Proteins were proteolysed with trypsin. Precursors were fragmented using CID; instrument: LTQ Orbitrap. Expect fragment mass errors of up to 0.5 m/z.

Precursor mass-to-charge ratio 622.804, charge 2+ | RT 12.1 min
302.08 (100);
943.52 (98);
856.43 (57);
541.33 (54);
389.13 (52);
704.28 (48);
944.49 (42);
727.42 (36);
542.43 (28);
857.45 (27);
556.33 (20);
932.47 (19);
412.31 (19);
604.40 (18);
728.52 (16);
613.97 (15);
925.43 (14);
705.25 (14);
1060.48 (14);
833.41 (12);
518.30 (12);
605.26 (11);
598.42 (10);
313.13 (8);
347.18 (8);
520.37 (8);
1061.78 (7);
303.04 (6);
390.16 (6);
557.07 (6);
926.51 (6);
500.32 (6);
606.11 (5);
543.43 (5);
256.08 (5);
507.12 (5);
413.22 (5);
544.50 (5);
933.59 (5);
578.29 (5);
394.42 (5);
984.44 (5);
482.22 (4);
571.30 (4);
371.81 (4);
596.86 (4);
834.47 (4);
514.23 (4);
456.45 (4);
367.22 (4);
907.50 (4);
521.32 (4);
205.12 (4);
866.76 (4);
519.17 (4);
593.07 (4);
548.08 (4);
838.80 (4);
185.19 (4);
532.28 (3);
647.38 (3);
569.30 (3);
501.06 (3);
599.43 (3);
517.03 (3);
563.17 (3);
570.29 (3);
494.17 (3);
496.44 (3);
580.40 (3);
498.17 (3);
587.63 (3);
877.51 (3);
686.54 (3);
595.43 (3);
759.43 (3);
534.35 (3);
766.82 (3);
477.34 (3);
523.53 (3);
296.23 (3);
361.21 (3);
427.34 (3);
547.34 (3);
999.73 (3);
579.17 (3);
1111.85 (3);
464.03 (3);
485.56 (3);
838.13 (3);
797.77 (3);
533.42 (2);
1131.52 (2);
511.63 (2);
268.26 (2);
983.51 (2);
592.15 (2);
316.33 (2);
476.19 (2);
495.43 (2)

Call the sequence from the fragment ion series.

The precursor ion at m/z 622.804 carries charge 2+, so its neutral mass is 1243.593 Da.

y ladder as read from the C-terminus, with water plus a proton (19.018) as the base:
y? 205.12: +186.10 = possibly W, or A + D, or E + G, or S + V
y? 302.08: +96.96 = P
y? 389.13: +87.05 = S
y? 518.30: +129.17 = E
y? 704.28: +185.98 = possibly W, or A + D, or E + G, or S + V
y? 833.41: +129.13 = E
y? 932.47: +99.06 = V
y? 1060.48: +128.01 = K/Q
y? 1131.52: +71.04 = A
Last y ion to whole peptide (MH+): 113.08 = L/I

We read the b series from the N-terminus, starting from a proton (1.007):
b2 185.19: +184.18 = possibly A + L/I, or P + S
b3 313.13: +127.94 = K/Q
b4 412.31: +99.18 = V
b5 541.33: +129.02 = E
b6 598.42: +57.09 = G
b7 727.42: +129.00 = E
b8 856.43: +129.01 = E
b9 943.52: +87.09 = S
Last b ion to whole peptide (MH+, less water): 283.07 = possibly P + W

Reading, N- to C-terminus: LA(K/Q)VEGEESP(186.10 Da) (unresolved stretches are given as masses). Mass does not tell L from I, so L stands for either.

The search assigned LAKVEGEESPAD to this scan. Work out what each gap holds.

Gap 186.10 -> AD (186.064)
The peptide's calculated mass is 1243.593 Da.

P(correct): 0.99
Interpreted peaks: y(2) 205.12, y(3) 302.08, y(4) 389.13, y(5) 518.30, y(7) 704.28, y(8) 833.41, y(9) 932.47, y(10) 1060.48, y(11) 1131.52, b(2) 185.19, b(3) 313.13, b(4) 412.31, b(5) 541.33, b(6) 598.42, b(7) 727.42, b(8) 856.43, b(9) 943.52, b(11) 2+ 556.33, b(3)-NH3 296.23, b(6)-H2O 580.40, b(9)-H2O 925.43, precursor-H2O 2+ 613.97, y(4) isotope 390.16, b(4) isotope 413.22, y(5) isotope 519.17, b(6) isotope 599.43, y(7) isotope 705.25, b(7) isotope 728.52, y(8) isotope 834.47, b(8) isotope 857.45, y(9) isotope 933.59, b(9) isotope 944.49